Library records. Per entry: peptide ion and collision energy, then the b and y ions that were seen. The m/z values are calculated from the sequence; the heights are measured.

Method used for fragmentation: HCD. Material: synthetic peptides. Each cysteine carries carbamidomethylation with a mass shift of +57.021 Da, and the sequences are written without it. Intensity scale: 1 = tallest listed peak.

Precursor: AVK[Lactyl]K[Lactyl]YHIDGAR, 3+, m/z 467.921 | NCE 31
(171.113 0.90) b2
(175.119 0.41) y1
(209.606 0.02) y4 2+
(246.156 0.02) y2
(266.148 0.03) y5 2+
(303.178 1.00) y3
(334.677 0.30) y6 2+
(371.229 0.24) b3
(416.209 0.35) y7 2+
(418.204 0.69) y4
(436.237 0.03) b6 2+
(516.267 0.54) y8 2+
(531.289 0.59) y5
(614.322 0.01) b10 2+
(616.325 0.95) y9 2+
(668.347 0.40) y6
(734.408 0.01) b5
(831.411 0.54) y7
(1031.527 0.08) y8

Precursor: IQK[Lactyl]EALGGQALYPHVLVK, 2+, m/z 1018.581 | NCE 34
(147.113 0.22) y1
(242.150 0.26) b2
(246.181 0.10) y2
(359.265 0.10) y3
(442.266 0.45) b3
(595.393 0.08) y5
(642.346 0.18) b5
(692.445 1.00) y6
(733.430 0.07) y14 2+
(855.509 0.24) y7
(968.593 0.12) y8
(1039.630 0.19) y9
(1224.710 0.08) y11
(1281.731 0.46) y12
(1394.815 0.13) y13
(1465.853 0.19) y14

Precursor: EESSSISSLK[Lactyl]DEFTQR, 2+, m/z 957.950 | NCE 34
(175.119 0.28) y1
(259.092 0.13) b2
(303.178 0.09) y2
(346.124 0.08) b3
(404.225 0.12) y3
(551.294 0.13) y4
(680.336 0.30) y5
(795.363 0.26) y6
(995.479 0.35) y7
(1108.563 0.17) y8
(1195.595 0.36) y9
(1282.627 1.00) y10
(1395.711 0.19) y11
(1482.743 0.12) y12
(1656.807 0.04) y14

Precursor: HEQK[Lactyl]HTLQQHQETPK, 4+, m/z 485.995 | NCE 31
(147.113 1.00) y1
(244.166 0.69) y2
(267.109 0.33) b2
(345.213 0.17) y3
(366.675 0.29) b5 2+
(370.190 0.26) y6 2+
(417.199 0.28) b6 2+
(434.220 0.25) y7 2+
(447.222 0.04) b10 3+
(474.256 0.32) y4
(489.908 0.24) b11 3+
(532.922 0.38) b12 3+
(537.770 0.18) b8 2+
(554.791 0.08) y9 2+
(566.605 0.21) b13 3+
(595.283 0.18) b4
(598.955 0.08) b14 3+
(602.314 0.34) y5
(605.315 0.15) y10 2+
(673.844 0.23) y11 2+
(732.342 0.04) b5
(739.373 0.19) y6
(798.879 0.14) b12 2+
(849.403 0.14) b13 2+
(867.432 0.03) y7
(995.490 0.02) y8
(1074.533 0.02) b8

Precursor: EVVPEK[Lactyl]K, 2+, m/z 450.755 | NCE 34
(147.113 0.55) y1
(229.118 0.63) b2
(328.187 0.29) b3
(347.229 0.52) y2
(386.234 1.00) y6 2+
(425.239 0.22) b4
(476.271 0.41) y3
(771.461 0.18) y6

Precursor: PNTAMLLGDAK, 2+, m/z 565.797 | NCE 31
(147.113 0.86) y1
(212.103 1.00) b2
(218.150 0.68) y2
(313.151 0.34) b3
(333.177 0.08) y3
(384.188 0.18) b4
(390.198 0.45) y4
(409.726 0.01) y8 2+
(460.250 0.04) y9 2+
(503.282 0.37) y5
(616.366 0.35) y6
(628.312 0.03) b6
(747.407 0.58) y7
(818.444 0.27) y8
(913.445 0.01) b9
(919.492 0.29) y9
(984.482 0.02) b10
(1033.535 0.32) y10

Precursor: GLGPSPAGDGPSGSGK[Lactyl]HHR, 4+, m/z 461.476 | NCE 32
(156.593 0.01) y2 2+
(171.113 0.57) b2
(175.119 0.72) y1
(225.122 0.06) y3 2+
(228.134 0.15) b3
(312.178 0.49) y2
(313.158 0.01) y8 3+
(325.180 0.08) y4 2+
(345.509 0.36) y9 3+
(353.691 0.10) y5 2+
(364.516 0.01) y10 3+
(397.207 0.26) y6 2+
(412.219 0.45) b5
(425.718 0.45) y7 2+
(449.237 0.21) y3
(469.234 1.00) y8 2+
(477.896 0.69) y14 3+
(506.906 0.08) y15 3+
(517.760 0.56) y9 2+
(539.257 0.04) y16 3+
(546.271 0.84) y10 2+
(558.264 0.04) y17 3+
(580.309 0.02) b7
(603.784 0.12) y11 2+
(632.295 0.62) y12 2+
(649.353 0.09) y4
(667.813 0.19) y13 2+
(706.374 0.16) y5
(716.340 0.26) y14 2+
(752.357 0.07) b9
(759.856 0.24) y15 2+
(793.406 0.21) y6
(809.379 0.04) b10
(850.428 0.18) y7
(893.435 0.01) y18 2+
(937.460 0.12) y8
(1034.513 0.05) y9
(1263.583 0.01) y12

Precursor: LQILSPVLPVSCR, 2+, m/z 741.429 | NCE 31
(175.119 0.25) y1
(242.150 1.00) b2
(355.234 0.31) b3
(422.182 0.01) y3
(464.258 0.04) y8 2+
(468.318 0.02) b4
(521.250 0.01) y4
(618.303 0.18) y5
(684.887 0.01) y12 2+
(731.387 0.10) y6
(751.471 0.01) b7
(927.508 0.69) y8
(1014.540 0.36) y9
(1127.624 0.33) y10
(1240.708 0.16) y11
(1368.767 0.01) y12

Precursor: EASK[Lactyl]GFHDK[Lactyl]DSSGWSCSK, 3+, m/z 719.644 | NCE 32
(147.113 1.00) y1
(201.087 0.54) b2
(234.145 0.71) y2
(288.119 0.11) b3
(362.658 0.13) y6 2+
(394.175 0.02) y3
(481.208 0.03) y4
(488.235 0.09) b4
(692.325 0.04) b6
(724.308 0.41) y6
(829.384 0.02) b7
(835.349 0.41) y14 2+
(882.379 0.16) b15 2+
(1259.554 0.11) b10

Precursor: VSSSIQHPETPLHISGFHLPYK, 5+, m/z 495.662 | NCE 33
(147.113 0.36) y1
(187.108 0.31) b2
(310.176 0.16) y2
(407.229 1.00) y3
(470.263 0.05) y12 3+
(520.313 0.16) y4
(579.310 0.13) y15 3+
(599.822 0.27) y10 2+
(624.997 0.09) y16 3+
(657.372 0.06) y5
(704.890 0.16) y12 2+
(705.378 0.15) y18 3+
(734.388 0.23) y19 3+
(763.399 0.13) y20 3+
(861.462 0.12) y7
(868.462 0.40) y15 2+
(936.991 0.07) y16 2+
(948.494 0.50) y8
(1061.578 0.27) y9

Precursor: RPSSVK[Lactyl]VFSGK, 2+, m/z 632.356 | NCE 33
(147.113 0.50) y1
(204.134 0.77) y2
(291.166 1.00) y3
(364.208 0.70) b6 2+
(413.743 0.32) b7 2+
(438.235 0.77) y4
(487.277 0.08) b8 2+
(527.294 0.19) b5
(537.303 0.09) y5
(727.410 0.72) b6
(826.478 0.99) b7
(973.547 0.86) b8
(1060.579 0.55) b9
(1107.604 0.21) y10
(1117.600 0.55) b10